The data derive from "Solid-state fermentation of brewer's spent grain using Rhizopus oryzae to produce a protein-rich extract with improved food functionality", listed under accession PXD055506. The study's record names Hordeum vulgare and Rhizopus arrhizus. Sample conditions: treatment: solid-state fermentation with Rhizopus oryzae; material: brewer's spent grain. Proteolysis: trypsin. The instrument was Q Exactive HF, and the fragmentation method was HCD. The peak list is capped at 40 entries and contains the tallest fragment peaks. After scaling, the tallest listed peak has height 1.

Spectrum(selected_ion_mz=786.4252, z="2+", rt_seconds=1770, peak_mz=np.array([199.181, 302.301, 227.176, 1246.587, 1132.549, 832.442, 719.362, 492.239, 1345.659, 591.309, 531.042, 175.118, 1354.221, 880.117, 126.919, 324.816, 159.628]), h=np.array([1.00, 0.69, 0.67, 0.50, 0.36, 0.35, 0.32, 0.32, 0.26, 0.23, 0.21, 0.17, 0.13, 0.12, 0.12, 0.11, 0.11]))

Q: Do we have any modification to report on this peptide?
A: No, nothing to report.

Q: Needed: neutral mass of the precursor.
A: The neutral mass is 1570.836 Da, from (m/z − 1.00728) × 2.

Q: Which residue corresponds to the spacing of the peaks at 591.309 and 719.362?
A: With a residue mass of 128.059, glutamine (Q) matches the gap of 128.053.

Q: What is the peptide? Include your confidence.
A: LIVNGNEIQVSTER (high, 99%)

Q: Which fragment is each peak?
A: 175.118 [y1]; 199.181 [a2]; 227.176 [b2]; 492.239 [y4]; 591.309 [y5]; 719.362 [y6]; 832.442 [y7]; 1132.549 [y10]; 1246.587 [y11]; 1345.659 [y12]

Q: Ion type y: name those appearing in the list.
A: y1, y4, y5, y6, y7, y10, y11 and y12.

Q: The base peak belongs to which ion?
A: m/z 199.181 corresponds to a2, i.e. the first 2 residues (LI), charge 1+, minus CO.

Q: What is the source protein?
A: Glyceraldehyde 3-phosphate dehydrogenase NAD(P) binding domain-containing protein (G6F51_010163, A0A9P7C691, Rhizopus oryzae), residues 66 to 79.

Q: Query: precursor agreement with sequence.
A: The calculated value is m/z 786.4230, and the resulting error is +2.8 ppm.